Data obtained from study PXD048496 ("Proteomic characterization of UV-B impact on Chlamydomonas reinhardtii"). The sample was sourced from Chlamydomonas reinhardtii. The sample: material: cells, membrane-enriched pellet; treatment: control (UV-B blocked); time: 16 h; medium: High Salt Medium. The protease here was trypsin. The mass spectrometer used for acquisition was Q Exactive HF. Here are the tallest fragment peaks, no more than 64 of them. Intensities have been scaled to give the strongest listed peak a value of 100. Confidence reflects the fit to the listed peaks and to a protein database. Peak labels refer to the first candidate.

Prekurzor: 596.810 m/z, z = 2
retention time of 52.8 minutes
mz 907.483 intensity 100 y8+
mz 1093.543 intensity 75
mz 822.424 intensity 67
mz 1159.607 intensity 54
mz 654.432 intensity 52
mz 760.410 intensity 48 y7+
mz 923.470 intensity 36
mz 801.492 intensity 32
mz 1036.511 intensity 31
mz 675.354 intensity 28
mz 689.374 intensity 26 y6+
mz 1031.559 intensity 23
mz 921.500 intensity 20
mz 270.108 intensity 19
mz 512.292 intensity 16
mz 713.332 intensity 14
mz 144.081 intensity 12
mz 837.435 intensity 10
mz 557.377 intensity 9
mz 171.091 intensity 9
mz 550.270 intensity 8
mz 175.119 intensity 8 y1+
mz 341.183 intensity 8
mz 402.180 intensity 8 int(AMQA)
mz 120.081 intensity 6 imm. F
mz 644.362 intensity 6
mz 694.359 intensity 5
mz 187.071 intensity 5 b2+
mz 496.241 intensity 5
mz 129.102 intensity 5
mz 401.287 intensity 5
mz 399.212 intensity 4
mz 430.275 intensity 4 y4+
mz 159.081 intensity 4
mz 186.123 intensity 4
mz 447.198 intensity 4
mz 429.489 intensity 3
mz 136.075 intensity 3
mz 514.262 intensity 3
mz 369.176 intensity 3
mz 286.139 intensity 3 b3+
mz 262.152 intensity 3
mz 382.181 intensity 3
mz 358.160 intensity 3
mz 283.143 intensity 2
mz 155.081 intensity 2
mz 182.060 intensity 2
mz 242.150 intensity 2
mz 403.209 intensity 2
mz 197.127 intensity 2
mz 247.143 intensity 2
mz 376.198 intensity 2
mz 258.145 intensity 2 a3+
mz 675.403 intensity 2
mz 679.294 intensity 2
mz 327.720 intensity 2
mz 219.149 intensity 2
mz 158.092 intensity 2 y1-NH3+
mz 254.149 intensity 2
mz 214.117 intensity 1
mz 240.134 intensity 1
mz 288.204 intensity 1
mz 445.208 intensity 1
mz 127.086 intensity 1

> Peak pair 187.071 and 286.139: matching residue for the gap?
Subtraction gives 99.068, which matches the residue mass of valine (V) (99.068).

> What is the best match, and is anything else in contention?
DAVFAMQALAR [very high, 98%]

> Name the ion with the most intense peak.
Ion: y8+. m/z: 907.483. Corresponds to the last 8 residues (FAMQALAR), charge 1+.